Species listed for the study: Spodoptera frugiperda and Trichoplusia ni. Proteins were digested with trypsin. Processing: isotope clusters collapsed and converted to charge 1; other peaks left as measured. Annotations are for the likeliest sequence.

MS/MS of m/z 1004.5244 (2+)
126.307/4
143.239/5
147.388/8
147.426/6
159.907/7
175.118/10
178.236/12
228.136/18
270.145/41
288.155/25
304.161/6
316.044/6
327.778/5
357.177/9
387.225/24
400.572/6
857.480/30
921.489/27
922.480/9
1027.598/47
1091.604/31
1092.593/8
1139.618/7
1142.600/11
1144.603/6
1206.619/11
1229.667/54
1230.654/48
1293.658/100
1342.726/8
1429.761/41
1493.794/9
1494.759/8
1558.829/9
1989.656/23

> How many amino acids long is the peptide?
Residues: 18.

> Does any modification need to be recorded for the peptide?
Yes. To report: deamidation on N9 and oxidation on M14.

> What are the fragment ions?
175.12	y1 +R
304.16	y2 +E
921.49	y7
1091.60	y9 +GL
1206.62	y10 +N[Deamidated]
1293.66	y11 +S
1493.79	y13 +SI
288.16	b3 +SSI
387.23	b4 +V
1027.60	y9-CH4SO
270.15	b3-H2O
228.14	VQ internal

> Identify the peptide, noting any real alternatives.
- SSIVQSISN[Deamidated]GLPLM[Oxidation]FIER [0.95]

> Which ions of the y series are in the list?
y1, y2, y7, y9, y10, y11 and y13.

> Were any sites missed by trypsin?
None.

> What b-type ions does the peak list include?
b3 and b4.

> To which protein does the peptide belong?
unspecific monooxygenase (LOC113500158, A0A7E5W7L0, Trichoplusia ni), residues 492 to 509; the same sequence is also encoded elsewhere (other genes: 1).